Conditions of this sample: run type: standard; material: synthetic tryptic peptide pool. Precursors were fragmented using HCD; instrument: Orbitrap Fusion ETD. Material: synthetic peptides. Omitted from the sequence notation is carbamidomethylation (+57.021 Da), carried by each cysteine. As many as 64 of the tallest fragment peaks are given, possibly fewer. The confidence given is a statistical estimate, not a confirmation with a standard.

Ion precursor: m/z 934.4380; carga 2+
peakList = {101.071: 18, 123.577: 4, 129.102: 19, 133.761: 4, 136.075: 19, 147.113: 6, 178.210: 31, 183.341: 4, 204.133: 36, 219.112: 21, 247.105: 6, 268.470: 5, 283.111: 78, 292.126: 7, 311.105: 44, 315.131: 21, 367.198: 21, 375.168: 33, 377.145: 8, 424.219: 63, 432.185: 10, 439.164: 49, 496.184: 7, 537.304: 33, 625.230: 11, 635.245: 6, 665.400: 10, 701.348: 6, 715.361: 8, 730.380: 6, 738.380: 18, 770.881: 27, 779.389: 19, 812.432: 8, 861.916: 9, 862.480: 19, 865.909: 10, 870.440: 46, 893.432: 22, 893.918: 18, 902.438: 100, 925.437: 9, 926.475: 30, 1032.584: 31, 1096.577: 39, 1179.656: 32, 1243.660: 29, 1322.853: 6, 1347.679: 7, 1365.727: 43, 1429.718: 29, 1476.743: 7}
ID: M[Oxidation]YQGEFGLNM[Oxidation]KLGYGK
Reliability: 0.99
Share of listed intensity explained: 79%
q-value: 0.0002
Annotation: Imm-Q 101.07; y(1)-H2O 129.10; Imm-Y 136.08; y(1) 147.11; y(2) 204.13; b(2)-CH4SO 247.11; a(2) 283.11; internal-YQ 292.13; b(2) 311.11; internal-QGE 315.13; y(3) 367.20; b(3)-CH4SO 375.17; y(4) 424.22; b(4)-CH4SO 432.19; b(3) 439.16; b(4) 496.18; y(5) 537.30; b(5) 625.23; y(6) 665.40; y(13)²⁺ 715.36; y(14)-NH3²⁺ 770.88; y(14)²⁺ 779.39; y(7) 812.43; y(8)-CH4SO 862.48; prec-CH4SO²⁺ 902.44; prec-H2O²⁺ 925.44; y(8) 926.48; y(10)-CH4SO 1032.58; y(10) 1096.58; y(11)-CH4SO 1179.66; y(11) 1243.66; y(13)-CH4SO 1365.73; y(13) 1429.72